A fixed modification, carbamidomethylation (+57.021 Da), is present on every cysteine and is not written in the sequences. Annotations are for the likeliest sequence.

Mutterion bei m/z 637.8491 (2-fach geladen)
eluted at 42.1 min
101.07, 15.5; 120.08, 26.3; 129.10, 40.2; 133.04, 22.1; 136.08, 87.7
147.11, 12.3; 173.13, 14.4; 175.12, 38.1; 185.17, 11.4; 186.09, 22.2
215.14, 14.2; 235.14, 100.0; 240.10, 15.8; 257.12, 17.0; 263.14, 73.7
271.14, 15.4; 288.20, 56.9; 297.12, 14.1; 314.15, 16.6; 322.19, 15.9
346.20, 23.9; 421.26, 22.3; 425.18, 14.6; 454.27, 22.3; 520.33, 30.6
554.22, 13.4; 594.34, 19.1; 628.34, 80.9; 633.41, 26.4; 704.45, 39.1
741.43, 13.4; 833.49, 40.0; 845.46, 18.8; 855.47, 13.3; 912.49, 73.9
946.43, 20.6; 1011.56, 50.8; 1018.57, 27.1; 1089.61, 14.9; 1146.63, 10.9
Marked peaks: 175.12 [y1 +R], 322.19 [y2 +F], 421.26 [y3 +V], 520.33 [y4 +V], 633.41 [y5 +I], 704.45 [y6 +A], 833.49 [y7 +E], 1018.57 [y9 +GQ], 1089.61 [y10 +A], 1146.63 [y11 +G], 186.09 [b2 +QG], 257.12 [b3 +A], 314.15 [b4 +G], 240.10 [b3-NH3], 297.12 [b4-NH3], 425.18 [b5-NH3], 554.22 [b6-NH3], 101.07 [a1], 120.08 [immonium F]
What it could be: {"QGAGQEAIVVFR": "99%"}
Molecular formula: C56H91N17O17
Calculated monoisotopic mass: 1273.6779 Da
Precursor error: +4.5 ppm
Bonds covered: 11 of 11
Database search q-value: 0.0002
Protein match: Hemicentin-1-like (LOC116303034, A0A6P8IMS7)
Residues: 538-549
Observed mass: 1273.684 Da
Residues whose order the peaks leave open: none

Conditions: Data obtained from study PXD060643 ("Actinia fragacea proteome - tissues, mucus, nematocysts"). Species sampled: Actinia fragacea. The sample: extract: SDT buffer protein extract, trypsin digest. Proteins were digested with trypsin. Run on Q Exactive HF, fragmented with HCD.